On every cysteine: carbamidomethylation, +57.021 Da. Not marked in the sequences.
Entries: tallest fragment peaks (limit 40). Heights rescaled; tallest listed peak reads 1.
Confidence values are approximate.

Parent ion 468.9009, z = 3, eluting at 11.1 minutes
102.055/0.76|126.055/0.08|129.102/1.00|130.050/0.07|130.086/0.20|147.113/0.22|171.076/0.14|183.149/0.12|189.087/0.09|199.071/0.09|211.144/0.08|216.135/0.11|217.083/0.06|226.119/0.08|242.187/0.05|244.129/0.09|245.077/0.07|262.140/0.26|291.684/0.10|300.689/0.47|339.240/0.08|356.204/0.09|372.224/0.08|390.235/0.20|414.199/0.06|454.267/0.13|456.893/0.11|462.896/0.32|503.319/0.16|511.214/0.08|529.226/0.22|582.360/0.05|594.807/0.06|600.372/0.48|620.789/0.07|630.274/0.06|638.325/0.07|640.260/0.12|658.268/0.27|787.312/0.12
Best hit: ESSKDEEPLKDK
Match confidence: 0.99
Formula: C58H97N15O25
Precursor mass error: +2.0 ppm
Bond coverage: 7 of 11
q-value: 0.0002
Protein: Microtubule-associated protein 2 (Map2, P20357)
Neutral mass: 1403.681 Da
Residues whose order the peaks leave open: S3-E7
Peak labels: {"102.055": "a1", "129.102": "y1-H2O", "130.086": "y1-NH3", "147.113": "y1", "183.149": "internal PL-CO", "189.087": "a2", "199.071": "b2-H2O", "211.144": "internal PL", "216.135": "internal SK", "217.083": "b2", "242.187": "internal LK", "244.129": "y2-H2O", "245.077": "internal DE", "262.140": "y2", "291.684": "y5-H2O++", "300.689": "y5++", "339.240": "internal PLK", "356.204": "y6-H2O++", "372.224": "y3-H2O", "390.235": "y3", "414.199": "b4-H2O", "454.267": "internal PLKD", "462.896": "precursor-H2O+++", "503.319": "y4", "529.226": "b5-H2O", "582.360": "y5-H2O", "594.807": "y10++", "600.372": "y5", "620.789": "b11-H2O++", "638.325": "y11++", "658.268": "b6-H2O", "787.312": "b7-H2O"}

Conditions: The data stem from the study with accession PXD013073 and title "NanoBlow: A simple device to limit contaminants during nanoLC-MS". The sample comes from Mus musculus. The sample: material: brain tryptic digest; dose: 500 ng peptide injected. Proteolysis was carried out with trypsin. Mass spectrometer: Q Exactive. Fragmentation method: HCD.